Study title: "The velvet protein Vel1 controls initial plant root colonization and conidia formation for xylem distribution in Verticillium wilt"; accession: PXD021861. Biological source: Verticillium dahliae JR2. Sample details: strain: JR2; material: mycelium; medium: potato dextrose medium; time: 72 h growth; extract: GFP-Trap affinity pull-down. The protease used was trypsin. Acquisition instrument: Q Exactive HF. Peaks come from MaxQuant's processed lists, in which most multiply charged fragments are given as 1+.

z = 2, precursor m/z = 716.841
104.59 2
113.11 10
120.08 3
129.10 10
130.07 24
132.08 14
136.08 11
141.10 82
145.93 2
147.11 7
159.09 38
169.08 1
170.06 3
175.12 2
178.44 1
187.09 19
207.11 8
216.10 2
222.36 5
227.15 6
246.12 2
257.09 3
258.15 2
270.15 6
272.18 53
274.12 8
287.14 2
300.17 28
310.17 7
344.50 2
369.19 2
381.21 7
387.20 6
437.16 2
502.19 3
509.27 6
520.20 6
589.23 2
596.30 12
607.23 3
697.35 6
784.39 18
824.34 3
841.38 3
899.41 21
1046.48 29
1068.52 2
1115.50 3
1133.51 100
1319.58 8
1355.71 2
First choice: IWSFDSTSQAYK (confidence 99%)
Modifications: none
Molecular formula: C66H93N15O21
Monoisotopic mass: 1431.6670 Da
Matched intensity: 64%
Bonds covered: 11 of 11
Fragment annotation: 1133.51 (y10), 272.18 (a2), 159.09 (imm W), 1046.48 (y9), 300.17 (b2), 899.41 (y8), 784.39 (y7), 596.30 (y5), 136.08 (imm Y), 129.10 (y1-H2O), 1319.58 (y11), 274.12 (internal WS), 310.17 (y2), 147.11 (y1), 381.21 (y3), 387.20 (b3), 697.35 (y6), 509.27 (y4), 1115.50 (y10-H2O), 120.08 (imm F), 369.19 (b3-H2O), 246.12 (internal WS-CO), 216.10 (internal SQ), 437.16 (internal SFDS)